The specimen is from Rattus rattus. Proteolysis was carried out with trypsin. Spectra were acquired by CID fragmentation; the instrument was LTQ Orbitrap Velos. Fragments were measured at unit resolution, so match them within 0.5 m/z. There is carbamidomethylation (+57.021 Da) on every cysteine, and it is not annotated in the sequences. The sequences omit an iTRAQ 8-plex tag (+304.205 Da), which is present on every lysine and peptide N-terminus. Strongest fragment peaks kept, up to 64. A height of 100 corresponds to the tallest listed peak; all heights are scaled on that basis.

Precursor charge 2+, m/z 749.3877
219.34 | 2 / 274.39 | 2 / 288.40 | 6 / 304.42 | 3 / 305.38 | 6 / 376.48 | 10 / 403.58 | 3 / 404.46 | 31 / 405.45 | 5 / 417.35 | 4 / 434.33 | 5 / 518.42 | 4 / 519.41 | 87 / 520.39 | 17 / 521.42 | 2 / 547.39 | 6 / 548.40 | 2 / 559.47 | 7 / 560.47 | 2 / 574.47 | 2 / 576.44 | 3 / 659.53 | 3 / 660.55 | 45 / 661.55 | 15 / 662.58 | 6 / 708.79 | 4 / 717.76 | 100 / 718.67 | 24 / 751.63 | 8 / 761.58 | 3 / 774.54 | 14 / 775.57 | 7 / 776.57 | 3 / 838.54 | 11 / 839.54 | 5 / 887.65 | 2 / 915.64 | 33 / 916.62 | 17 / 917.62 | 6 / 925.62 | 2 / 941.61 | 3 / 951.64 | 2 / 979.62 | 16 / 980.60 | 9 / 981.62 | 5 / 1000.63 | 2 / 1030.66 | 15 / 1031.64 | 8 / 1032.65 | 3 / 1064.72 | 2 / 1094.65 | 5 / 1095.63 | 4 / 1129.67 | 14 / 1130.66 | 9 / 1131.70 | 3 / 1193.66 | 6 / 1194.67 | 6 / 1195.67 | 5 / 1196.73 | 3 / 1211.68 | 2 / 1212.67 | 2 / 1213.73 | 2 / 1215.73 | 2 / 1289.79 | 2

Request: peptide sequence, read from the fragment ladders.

Neutral precursor mass: 1496.761 Da, from m/z 749.3877 at charge 2+.

y series, read from the C-terminus, beginning at water plus a proton (19.018):
y2 274.39: +255.37 = possibly R + V
y3 434.33: +159.94 = C(+57.02)
y4 547.39: +113.06 = L/I
y5 660.55: +113.16 = L/I
y(n) 979.62: +319.07 = possibly R + Y
y(n) 1094.65: +115.03 = D
Whole peptide (MH+) minus the last y ion: 403.12 = V with the terminal +304.21

The b series is read from the N-terminus and starts from a proton (1.007):
b1 404.46: +403.45 = V with the terminal +304.21
b2 519.41: +114.95 = D
b3 576.44: +57.03 = G
b5 838.54: +262.10 = possibly D + F, or D + M(+15.99), or M + M, or V + Y
b6 951.64: +113.10 = L/I
b7 1064.72: +113.08 = L/I
The whole peptide (MH+ - H2O) lies 415.04 above the last b ion, matching an open gap

These singly charged ions give only part of the sequence: VDG(262.10 Da)LLC(255.37 Da). I and L are not distinguished.

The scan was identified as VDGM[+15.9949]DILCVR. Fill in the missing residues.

262.10: M[+15.9949]D, 262.062 by calculation
255.37: VR, 255.170 by calculation
Peptide mass: 1496.763 Da (calculated).

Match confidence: 99%
Ion assignments: y2 at 274.39, a1 at 376.48, b1 at 404.46, b1 13C at 405.45, y3-NH3 at 417.35, y3 at 434.33, b2 at 519.41, b2 13C at 520.39, y4 at 547.39, b3-NH3 at 559.47, b3-NH3 13C at 560.47, b3 at 576.44, y5 at 660.55, y5 13C at 661.55, b5 at 838.54, b5 13C at 839.54, b6 at 951.64, y8 at 979.62, y8 13C at 980.60, b7 at 1064.72, y9 at 1094.65, y9 13C at 1095.63